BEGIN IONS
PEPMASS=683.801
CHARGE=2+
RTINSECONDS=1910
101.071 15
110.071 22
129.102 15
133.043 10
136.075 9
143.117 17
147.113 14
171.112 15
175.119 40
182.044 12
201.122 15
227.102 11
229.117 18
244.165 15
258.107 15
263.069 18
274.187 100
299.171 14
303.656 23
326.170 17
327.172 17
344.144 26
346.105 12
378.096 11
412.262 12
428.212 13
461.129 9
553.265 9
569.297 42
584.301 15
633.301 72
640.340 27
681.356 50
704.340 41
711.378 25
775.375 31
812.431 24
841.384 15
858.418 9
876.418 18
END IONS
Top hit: IDDM[Oxidation]TAAPM[Oxidation]DVR, probability 99%
Modifications: oxidation on M4 and oxidation on M9; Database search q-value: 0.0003; From protein: Replication protein A 32 kDa subunit (RPA2, P15927); Residues: 94-105; Species: Homo sapiens; Residues the ladder does not order: I1-D2, P8-D10
Identified fragments:
y1: 175.12
a2: 201.12
b2: 229.12
int(DM[Oxidation]): 263.07
y2: 274.19
b3: 344.14
int(DDM[Oxidation]): 378.10
y5: 633.30
y6-CH4SO: 640.34
y6: 704.34
y7-CH4SO: 711.38
y7: 775.38
y8-H2O: 858.42
y8: 876.42

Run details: Species in the dataset: Caenorhabditis elegans and Homo sapiens. The peptides come from proteins digested with trypsin. Spectra were acquired by HCD fragmentation; the instrument was Q Exactive HF.